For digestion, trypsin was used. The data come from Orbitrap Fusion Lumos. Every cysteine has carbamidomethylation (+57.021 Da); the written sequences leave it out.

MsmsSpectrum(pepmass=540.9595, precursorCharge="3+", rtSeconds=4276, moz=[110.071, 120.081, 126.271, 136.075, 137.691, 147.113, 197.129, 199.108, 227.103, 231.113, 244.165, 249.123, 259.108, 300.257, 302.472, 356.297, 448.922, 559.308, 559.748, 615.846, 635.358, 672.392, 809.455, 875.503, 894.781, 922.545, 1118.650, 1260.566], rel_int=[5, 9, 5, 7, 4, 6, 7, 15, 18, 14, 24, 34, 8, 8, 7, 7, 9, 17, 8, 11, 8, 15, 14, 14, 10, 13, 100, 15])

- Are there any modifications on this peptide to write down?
  No modification to report.

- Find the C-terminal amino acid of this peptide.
  K, lysine.

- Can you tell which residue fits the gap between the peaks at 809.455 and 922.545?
  The spacing of 113.090 matches leucine or isoleucine (L/I), whose residue mass is 113.084.

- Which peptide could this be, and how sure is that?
  EFPEPVIHLSVEPK
Confidence: 0.99

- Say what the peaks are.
  immonium H (110.071); immonium F (120.081); y1+ (147.113); PV internal (197.129); PE-CO internal (199.108); PE internal (227.103); y2+ (244.165); a2+ (249.123); b2-H2O+ (259.108); y12+++ (448.922); y5+ (559.308); y11-NH3++ (615.846); y6+ (672.392); y7+ (809.455); y8+ (922.545); y10+ (1118.650)